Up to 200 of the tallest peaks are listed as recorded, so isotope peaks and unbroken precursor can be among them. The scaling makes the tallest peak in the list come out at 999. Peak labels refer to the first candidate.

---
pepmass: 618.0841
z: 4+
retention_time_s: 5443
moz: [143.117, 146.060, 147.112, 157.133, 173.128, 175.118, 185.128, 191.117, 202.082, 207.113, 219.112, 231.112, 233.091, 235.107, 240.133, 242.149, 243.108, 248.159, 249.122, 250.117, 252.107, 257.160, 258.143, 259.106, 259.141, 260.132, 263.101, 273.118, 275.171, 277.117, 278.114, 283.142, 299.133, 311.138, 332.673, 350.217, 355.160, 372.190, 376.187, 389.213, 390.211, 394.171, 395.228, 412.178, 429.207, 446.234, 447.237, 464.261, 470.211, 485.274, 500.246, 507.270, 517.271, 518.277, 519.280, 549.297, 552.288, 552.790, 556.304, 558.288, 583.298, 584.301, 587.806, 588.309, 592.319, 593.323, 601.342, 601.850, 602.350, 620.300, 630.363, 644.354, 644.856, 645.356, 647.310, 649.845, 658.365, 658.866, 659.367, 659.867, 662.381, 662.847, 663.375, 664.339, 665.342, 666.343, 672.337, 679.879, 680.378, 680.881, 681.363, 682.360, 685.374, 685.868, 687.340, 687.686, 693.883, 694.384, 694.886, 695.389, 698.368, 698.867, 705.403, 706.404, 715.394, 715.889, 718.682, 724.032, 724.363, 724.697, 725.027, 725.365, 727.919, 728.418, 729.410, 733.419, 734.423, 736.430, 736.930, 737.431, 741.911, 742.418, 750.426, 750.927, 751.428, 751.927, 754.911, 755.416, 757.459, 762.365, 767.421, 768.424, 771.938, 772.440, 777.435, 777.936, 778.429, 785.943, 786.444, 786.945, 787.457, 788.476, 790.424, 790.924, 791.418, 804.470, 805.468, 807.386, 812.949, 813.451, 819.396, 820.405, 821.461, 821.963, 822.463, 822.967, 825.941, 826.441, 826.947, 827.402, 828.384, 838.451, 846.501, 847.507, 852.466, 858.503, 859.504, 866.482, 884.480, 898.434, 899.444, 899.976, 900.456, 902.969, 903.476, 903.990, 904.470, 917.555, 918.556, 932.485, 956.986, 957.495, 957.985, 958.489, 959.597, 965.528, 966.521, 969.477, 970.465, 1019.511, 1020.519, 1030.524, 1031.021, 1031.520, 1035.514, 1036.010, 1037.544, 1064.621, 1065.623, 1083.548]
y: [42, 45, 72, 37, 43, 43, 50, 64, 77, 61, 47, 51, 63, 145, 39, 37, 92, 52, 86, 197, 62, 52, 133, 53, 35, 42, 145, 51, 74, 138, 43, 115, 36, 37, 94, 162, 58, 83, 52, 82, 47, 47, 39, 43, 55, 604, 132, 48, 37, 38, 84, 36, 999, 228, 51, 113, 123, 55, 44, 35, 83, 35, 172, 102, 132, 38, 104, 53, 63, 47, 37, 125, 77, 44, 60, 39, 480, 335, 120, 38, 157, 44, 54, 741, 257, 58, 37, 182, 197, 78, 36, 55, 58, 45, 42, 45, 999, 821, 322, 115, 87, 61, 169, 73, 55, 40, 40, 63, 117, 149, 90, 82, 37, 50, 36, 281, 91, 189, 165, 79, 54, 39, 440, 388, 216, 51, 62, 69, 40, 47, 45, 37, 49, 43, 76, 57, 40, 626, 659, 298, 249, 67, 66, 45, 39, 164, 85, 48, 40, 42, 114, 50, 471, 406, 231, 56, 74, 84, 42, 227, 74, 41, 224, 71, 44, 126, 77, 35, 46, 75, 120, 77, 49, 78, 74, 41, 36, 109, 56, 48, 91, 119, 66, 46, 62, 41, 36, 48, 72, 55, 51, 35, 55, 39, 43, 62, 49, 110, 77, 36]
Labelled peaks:
147.112  y1 +K
275.171  y2 +Q
389.213  y3 +N
446.234  y4 +G
517.271  y5 +A
259.141  y5^2+
664.339  y6 +F
332.673  y6^2+
827.402  y7 +Y
898.434  y8 +A
969.477  y9 +A
790.424  y21^3+
350.217  b3 +VLH
464.261  b4 +N
592.319  b5 +Q
705.403  b6 +L
804.470  b7 +V
917.555  b8 +L
1064.621  b9 +F
601.342  b10^2+ +H
658.365  b11^2+ +N
693.883  b12^2+ +A
750.426  b13^2+ +I
785.943  b14^2+ +A
821.461  b15^2+ +A
257.160  y2-H2O
258.143  y2-NH3
372.190  y3-NH3
429.207  y4-NH3
500.246  y5-NH3
647.310  y6-NH3
649.845  b11-NH3^2+
685.374  b12-NH3^2+
741.911  b13-NH3^2+
777.435  b14-NH3^2+
812.949  b15-NH3^2+
157.133  int. AI-CO
185.128  int. AI
191.117  int. FA-CO
207.113  int. AY-CO
219.112  int. FA
235.107  int. AY
242.149  int. QL
243.108  int. NQ
252.107  int. HN
283.142  int. YF-CO
311.138  int. YF
470.211  int. FHNA
447.237  y4 isotope
518.277  y5 isotope
519.280  y5 2nd isotope
593.323  b5 isotope
658.866  b11^2+ isotope
659.367  b11^2+ 2nd isotope
659.867  b11^2+ 3rd isotope
665.342  y6 isotope
666.343  y6 2nd isotope
694.384  b12^2+ isotope
694.886  b12^2+ 2nd isotope
695.389  b12^2+ 3rd isotope
706.404  b6 isotope
742.418  b13-NH3^2+ isotope
750.927  b13^2+ isotope
751.428  b13^2+ 2nd isotope
751.927  b13^2+ 3rd isotope
777.936  b14-NH3^2+ isotope
786.444  b14^2+ isotope
786.945  b14^2+ 2nd isotope
805.468  b7 isotope
813.451  b15-NH3^2+ isotope
821.963  b15^2+ isotope
822.463  b15^2+ 2nd isotope
822.967  b15^2+ 3rd isotope
899.444  y8 isotope
918.556  b8 isotope
1065.623  b9 isotope
Leading candidate: VLHNQLVLFHNAIAAYFAGNQK with an M+1 precursor - good
Modifications: none
Share of listed intensity explained: 61%
Cleavages seen: 20 of 21

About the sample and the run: Sample organism: Homo sapiens. Sample conditions: strain: NB4; material: cells; medium: RPMI-1640; method: label-free nanoLC-MS/MS, Q Exactive, Top10 HCD. Peptides were produced with trypsin as the protease. Fragmentation was carried out by HCD.